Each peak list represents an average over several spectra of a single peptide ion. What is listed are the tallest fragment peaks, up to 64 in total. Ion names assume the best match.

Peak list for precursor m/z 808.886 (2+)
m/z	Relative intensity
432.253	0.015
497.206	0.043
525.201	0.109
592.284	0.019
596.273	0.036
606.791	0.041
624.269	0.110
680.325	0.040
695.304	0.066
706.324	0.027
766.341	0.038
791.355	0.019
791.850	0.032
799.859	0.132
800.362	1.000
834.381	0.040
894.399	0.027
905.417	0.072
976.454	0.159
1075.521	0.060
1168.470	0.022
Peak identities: 432.253 y3; 592.284 y4; 706.324 y5; 834.381 y6; 905.417 y7; 976.454 y8; 1075.521 y9; 606.791 y10^2+; 680.325 y11^2+; 525.201 b4-17; 624.269 b5-17; 695.304 b6-17; 766.341 b7-17; 894.399 b8-17; 1168.470 b10-17; 800.362 prec-17^2+
Peptide call: QEFHVAAQNC(cam)WVK - 99%
Modifications: carbamidomethylation on C10; Monoisotopic mass: 1615.7565 Da; Species: Zea mays; Residues whose order the peaks leave open: Q1-E2, W11-K13

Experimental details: Sample origin: Zea mays. Fragmentation: CID.